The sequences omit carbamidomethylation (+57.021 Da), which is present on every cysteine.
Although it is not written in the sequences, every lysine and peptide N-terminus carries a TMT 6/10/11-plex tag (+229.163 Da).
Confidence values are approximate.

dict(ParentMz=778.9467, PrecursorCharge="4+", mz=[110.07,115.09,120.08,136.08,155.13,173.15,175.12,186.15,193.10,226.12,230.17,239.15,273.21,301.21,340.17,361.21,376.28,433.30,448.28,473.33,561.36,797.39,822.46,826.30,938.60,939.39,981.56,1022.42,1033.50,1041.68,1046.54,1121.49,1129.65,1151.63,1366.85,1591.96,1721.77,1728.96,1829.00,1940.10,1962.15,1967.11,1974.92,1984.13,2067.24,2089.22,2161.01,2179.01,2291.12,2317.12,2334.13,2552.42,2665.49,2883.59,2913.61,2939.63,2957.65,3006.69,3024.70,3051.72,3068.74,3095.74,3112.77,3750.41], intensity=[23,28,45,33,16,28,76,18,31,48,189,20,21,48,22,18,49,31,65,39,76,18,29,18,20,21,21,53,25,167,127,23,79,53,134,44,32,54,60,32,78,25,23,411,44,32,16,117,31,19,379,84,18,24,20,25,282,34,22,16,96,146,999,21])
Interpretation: AFLPGSLVDVRPIKDTTPYEGK with a sodium ion in place of a proton (+21.982 Da) (unlocalised) (uncertain, 40%)
Labelled peaks:
3112.77: precursor
1984.13: y13
230.17: intact tag
2552.42: y19
1129.65: b9
561.36: b3
448.28: b2
1728.96: y11
376.28: y1
301.21: b1
120.08: imm(F)
136.08: imm(Y)
2089.22: b15
433.30: y2
822.46: y5
1967.11: y13-17
273.21: a1
2665.49: y20

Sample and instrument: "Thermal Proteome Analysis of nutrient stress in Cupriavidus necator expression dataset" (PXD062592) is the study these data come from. Material from Cupriavidus necator H16 was analysed. Sample details: strain: H16; material: cells. Digestion of the proteins employed trypsin. Measured on Q Exactive. Processing: isotope clusters collapsed and converted to charge 1; other peaks left as measured.